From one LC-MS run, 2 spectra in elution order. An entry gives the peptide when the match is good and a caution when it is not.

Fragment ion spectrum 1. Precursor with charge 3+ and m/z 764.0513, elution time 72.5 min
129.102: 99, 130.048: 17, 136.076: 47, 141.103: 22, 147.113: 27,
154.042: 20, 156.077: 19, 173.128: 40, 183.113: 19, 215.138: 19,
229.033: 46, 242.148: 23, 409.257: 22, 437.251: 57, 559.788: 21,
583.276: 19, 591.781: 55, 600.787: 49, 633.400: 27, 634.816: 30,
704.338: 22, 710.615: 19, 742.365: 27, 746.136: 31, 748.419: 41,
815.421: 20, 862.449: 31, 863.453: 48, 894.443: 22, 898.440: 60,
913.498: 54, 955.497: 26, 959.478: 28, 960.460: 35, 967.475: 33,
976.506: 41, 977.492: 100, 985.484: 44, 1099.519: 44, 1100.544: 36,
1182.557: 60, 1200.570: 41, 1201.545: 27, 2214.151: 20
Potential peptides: not identified
Precursor neutral mass: 2289.132 Da

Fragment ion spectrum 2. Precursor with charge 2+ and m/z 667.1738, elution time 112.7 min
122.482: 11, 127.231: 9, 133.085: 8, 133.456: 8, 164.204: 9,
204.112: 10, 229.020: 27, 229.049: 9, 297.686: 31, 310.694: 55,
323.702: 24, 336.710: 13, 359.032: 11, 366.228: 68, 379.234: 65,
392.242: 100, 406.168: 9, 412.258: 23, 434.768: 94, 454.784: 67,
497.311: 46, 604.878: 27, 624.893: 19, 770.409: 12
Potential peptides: unidentified
Precursor neutral mass: 1332.333 Da

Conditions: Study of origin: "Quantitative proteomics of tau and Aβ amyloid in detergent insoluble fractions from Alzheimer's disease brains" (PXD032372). This sample is of Homo sapiens origin. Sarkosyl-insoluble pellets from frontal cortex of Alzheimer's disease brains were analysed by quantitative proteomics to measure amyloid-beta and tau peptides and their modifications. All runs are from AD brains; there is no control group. Experimental condition: material: frontal cortex; clinical group: Alzheimer's disease. Enzyme used for proteolysis: Lys-N. Mass spectrometer: Orbitrap Eclipse. Fragmentation method: HCD.